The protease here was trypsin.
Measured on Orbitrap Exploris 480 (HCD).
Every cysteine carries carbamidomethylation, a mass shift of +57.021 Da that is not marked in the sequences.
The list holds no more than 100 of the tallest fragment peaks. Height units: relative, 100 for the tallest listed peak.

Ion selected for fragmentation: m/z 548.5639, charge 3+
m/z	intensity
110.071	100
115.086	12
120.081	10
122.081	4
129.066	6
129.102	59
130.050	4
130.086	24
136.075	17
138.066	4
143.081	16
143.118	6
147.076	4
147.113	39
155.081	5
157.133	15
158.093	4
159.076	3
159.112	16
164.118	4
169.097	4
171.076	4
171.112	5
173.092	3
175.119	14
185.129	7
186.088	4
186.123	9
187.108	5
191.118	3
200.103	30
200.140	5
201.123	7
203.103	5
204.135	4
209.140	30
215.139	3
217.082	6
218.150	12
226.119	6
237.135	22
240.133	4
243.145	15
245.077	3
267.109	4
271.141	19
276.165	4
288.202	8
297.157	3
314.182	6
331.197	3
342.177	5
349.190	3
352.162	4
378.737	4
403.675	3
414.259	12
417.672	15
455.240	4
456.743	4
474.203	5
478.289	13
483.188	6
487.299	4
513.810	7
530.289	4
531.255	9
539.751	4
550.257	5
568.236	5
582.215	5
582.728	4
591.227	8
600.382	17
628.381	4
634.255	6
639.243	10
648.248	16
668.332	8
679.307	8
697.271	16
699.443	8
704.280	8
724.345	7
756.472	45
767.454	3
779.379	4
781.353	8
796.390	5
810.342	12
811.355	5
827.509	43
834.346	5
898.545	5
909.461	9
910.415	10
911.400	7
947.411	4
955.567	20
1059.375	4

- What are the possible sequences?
  HVDSEEHMESNMAK
How sure: very strong
Next best: none in contention

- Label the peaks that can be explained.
  y(1) = 147.113, y(2) = 218.150, y(3) = 349.190, y(5) = 550.257, y(6) = 679.307, y(7) = 810.342, y(8) = 947.411, y(8)^2 = 474.203, y(12)^2 = 704.280, b(2) = 237.135, b(3) = 352.162, b(5) = 568.236, b(6) = 697.271, b(7) = 834.346, b(7)^2 = 417.672, b(8)^2 = 483.188, b(10)^2 = 591.227, b(11)^2 = 648.248, y(1)-H2O = 129.102, y(1)-NH3 = 130.086, y(2)-H2O = 200.140, y(2)-NH3 = 201.123, b(10)-H2O^2 = 582.215, b(11)-H2O^2 = 639.243, a(2) = 209.140, Imm-H = 110.071

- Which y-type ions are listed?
  y1, y2, y3, y5, y6, y7, y8 and y12.

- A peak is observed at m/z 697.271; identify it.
  m/z 697.271 corresponds to b(6), i.e. the first 6 residues (HVDSEE), charge 1+.

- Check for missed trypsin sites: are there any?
  None present.

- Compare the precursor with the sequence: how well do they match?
  Theory gives m/z 548.5645; the error is then -1.0 ppm.